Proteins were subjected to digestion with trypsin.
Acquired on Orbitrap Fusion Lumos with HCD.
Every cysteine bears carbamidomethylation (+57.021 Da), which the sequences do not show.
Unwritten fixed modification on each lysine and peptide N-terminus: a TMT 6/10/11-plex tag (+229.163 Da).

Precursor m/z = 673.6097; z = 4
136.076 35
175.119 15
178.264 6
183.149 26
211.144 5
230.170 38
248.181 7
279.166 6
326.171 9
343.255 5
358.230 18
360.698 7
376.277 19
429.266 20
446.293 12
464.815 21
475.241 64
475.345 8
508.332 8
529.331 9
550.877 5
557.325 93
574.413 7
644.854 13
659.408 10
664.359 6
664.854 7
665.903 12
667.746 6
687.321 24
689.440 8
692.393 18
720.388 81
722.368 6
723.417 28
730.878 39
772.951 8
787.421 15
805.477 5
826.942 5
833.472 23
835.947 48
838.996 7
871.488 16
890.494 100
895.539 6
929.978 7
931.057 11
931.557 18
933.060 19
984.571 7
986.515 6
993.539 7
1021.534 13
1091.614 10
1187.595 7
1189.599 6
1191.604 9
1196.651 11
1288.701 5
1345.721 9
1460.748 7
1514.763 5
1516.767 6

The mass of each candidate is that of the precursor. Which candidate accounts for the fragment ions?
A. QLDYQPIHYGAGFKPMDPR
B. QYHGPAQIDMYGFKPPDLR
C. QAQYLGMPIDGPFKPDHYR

C, that is, QAQYLGMPIDGPFKPDHYR. Match counts for b and y ions: 2 for A, 2 for B and 19 for C.

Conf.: 99%
Ion assignments: 890.494 -> b6, 557.325 -> b3, 720.388 -> b4, 475.241 -> y3, 835.947 -> y12²⁺, 730.878 -> y10²⁺, 230.170 -> cleaved tag, 136.076 -> imm Y, 183.149 -> internal PI-CO, 687.321 -> y5, 833.472 -> b5, 429.266 -> b2, 358.230 -> b1, 692.393 -> a4, 175.119 -> y1, 787.421 -> y11²⁺, 1021.534 -> b7, 644.854 -> y8²⁺, 659.408 -> internal GPFK, 529.331 -> a3, 326.171 -> internal PID, 1345.721 -> y9, 1460.748 -> y10, 993.539 -> a7, 929.978 -> y14²⁺, 664.854 -> y9-NH3²⁺, 664.359 -> y9-H2O²⁺, 986.515 -> y15²⁺, 722.368 -> y10-NH3²⁺, 805.477 -> a5, 1288.701 -> y8, 211.144 -> internal PI, 826.942 -> y12-H2O²⁺